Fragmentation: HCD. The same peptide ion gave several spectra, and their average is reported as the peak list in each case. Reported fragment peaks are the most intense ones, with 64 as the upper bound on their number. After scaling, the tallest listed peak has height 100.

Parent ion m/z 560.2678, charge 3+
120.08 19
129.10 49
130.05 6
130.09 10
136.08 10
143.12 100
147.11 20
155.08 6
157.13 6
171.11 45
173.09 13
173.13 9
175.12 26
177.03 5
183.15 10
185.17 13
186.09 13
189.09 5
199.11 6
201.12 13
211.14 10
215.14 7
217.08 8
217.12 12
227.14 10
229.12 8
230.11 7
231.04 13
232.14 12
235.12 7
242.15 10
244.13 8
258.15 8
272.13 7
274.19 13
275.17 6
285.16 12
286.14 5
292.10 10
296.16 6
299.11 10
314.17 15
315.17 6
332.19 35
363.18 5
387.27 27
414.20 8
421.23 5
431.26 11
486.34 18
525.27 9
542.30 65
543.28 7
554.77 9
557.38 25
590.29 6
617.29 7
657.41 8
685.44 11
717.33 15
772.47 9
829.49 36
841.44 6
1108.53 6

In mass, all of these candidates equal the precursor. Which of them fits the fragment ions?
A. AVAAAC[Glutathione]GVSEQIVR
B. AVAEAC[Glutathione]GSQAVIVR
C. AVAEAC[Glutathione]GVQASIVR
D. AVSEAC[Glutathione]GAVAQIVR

Option B, AVAEAC[Glutathione]GSQAVIVR. How many b and y ions match? 5 for A, 10 for B, 7 for C and 6 for D.

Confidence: 99%
Matched peaks: 143.12 [a(2)] | 171.11 [b(2)] | 175.12 [y(1)] | 242.15 [b(3)] | 272.13 [int(AEA)] | 274.19 [y(2)] | 387.27 [y(3)] | 486.34 [y(4)] | 557.38 [y(5)] | 685.44 [y(6)] | 772.47 [y(7)] | 829.49 [y(8)]